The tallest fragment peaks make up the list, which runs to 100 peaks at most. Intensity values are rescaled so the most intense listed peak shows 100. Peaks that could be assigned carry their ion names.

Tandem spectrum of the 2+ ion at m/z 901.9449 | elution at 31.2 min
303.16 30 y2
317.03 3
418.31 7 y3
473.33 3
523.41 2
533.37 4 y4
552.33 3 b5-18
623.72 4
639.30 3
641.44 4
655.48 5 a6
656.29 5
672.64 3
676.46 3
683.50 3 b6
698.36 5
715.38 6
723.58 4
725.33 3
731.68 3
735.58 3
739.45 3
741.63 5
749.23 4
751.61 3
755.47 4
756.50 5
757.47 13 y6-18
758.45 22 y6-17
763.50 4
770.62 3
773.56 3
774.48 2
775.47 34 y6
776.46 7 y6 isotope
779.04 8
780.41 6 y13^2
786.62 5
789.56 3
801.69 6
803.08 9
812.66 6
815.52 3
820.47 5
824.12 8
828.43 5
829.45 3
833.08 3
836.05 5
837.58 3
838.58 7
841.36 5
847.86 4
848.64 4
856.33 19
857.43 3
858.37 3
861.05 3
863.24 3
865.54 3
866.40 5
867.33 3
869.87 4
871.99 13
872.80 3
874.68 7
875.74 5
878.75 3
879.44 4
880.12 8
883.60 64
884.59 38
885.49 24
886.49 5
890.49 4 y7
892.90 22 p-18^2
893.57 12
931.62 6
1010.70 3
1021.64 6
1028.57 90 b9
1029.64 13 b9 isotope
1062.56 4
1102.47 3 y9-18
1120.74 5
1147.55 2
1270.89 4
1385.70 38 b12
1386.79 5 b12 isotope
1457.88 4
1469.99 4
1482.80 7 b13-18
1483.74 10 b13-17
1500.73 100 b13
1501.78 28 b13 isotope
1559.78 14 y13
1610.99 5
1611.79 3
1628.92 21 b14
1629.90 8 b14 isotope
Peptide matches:
- SRPQTIVMDQNDDKR - 99%
PTMs: none; Elemental formula: C72H123N25O27S; Precursor mass error: +0.6 ppm; Bond coverage: 8 of 14; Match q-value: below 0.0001; Source protein: NERD domain-containing protein (NWMN_1679, A0A0H3K8W5); Residues: 192-206; Precursor neutral mass: 1801.875 Da; Residues the ladder does not order: S1-R2, P3-I6, V7-M8, Q10-N11

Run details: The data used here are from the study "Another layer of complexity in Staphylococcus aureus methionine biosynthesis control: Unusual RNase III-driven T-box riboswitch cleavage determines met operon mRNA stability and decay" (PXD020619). Source species: Staphylococcus aureus subsp. aureus str. Newman. The protease here was trypsin. The technique used to fragment the peptides was CID. MS2 resolution: low (0.5 m/z tolerance).